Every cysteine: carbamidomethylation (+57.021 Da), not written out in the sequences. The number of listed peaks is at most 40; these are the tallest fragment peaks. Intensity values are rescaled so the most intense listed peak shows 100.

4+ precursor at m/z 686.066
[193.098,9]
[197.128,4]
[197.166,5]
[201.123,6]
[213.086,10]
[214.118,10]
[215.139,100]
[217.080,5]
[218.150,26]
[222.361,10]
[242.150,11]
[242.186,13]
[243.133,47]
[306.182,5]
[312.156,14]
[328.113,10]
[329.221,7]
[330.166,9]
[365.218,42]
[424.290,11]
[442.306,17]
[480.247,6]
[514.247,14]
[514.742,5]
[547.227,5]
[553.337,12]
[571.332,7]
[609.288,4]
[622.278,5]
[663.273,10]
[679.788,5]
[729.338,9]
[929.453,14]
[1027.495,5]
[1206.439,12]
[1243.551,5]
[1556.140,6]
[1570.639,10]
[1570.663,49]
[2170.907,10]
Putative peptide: IESLKLQEDDPDDTDFRDEDFAK, high, 99%
PTMs: none; Formula: C117H177N29O47; Monoisotopic mass: 2740.2352 Da; Explained intensity: 75%; Backbone bonds with an ion: 10 of 22; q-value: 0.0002; Taxon: Verticillium dahliae; Stretches of unproven order: I1-E2, L4-K5, L6-D10, P11-D13, T14-D15, F16-D18, A22-K23
Peak assignments: 218.15 y2 | 365.22 y3 | 480.25 y4 | 609.29 y5 | 1027.50 y8 | 514.25 y8++ | 1243.55 y10 | 622.28 y10++ | 1570.66 y13 | 2170.91 y18 | 243.13 b2 | 330.17 b3 | 201.12 y2-NH3 | 312.16 b3-H2O | 553.34 b5-H2O | 215.14 a2 | 213.09 int. DP | 217.08 int. ES | 242.15 int. LQ | 242.19 int. LK | 328.11 int. DDP | 442.31 int. SLKL

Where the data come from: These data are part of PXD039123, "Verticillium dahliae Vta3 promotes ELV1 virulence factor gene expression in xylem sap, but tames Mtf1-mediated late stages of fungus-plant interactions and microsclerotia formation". The sample analysed here came from Verticillium dahliae JR2. Sample details: strain: JR2; material: mycelium; medium: potato dextrose medium; time: 5 days growth; extract: GFP-Trap pull-down eluate. The protein sample was treated with trypsin for digestion. Mass spectrometer: Q Exactive HF. Note that fragments of known charge are reported as if singly charged.